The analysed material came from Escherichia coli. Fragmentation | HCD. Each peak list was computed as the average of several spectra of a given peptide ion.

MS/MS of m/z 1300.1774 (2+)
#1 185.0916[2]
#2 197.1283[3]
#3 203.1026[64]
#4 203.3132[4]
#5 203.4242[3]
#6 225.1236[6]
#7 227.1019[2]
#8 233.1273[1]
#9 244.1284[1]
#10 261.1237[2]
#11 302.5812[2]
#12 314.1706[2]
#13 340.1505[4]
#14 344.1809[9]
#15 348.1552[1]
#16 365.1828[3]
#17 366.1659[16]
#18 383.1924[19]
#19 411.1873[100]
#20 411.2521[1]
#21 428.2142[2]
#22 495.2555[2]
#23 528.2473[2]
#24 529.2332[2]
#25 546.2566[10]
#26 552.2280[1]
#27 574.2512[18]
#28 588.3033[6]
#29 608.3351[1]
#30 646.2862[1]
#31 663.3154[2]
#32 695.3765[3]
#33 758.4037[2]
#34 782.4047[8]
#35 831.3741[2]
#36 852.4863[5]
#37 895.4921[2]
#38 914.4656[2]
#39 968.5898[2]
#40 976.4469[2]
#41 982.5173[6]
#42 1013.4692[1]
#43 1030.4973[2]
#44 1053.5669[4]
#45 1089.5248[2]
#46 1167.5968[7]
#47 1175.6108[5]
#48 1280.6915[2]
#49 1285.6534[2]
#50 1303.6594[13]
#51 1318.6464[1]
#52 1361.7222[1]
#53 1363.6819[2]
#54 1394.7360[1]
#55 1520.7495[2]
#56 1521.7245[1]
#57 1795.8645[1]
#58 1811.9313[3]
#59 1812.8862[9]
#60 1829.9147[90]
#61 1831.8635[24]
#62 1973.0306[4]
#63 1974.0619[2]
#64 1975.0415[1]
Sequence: SVVQTVRSSFNNINASISSINAYK
Conf.: 0.90
Runners-up: none found
PTMs: none
Theoretical neutral mass: 2598.3402 Da
Share of listed intensity explained: 27%
Taxon: Escherichia coli
Residues whose order the peaks leave open: S1-R7, S8-N11, N21-K24
Peak labels:
  495.2555 y4
  608.3351 y5
  695.3765 y6
  782.4047 y7
  895.4921 y8
  982.5173 y9
  1053.5669 y10
  1167.5968 y11
  1280.6915 y12
  1394.7360 y13
  1829.9147 y17
  1811.9313 y17-H2O
  1812.8862 y17-NH3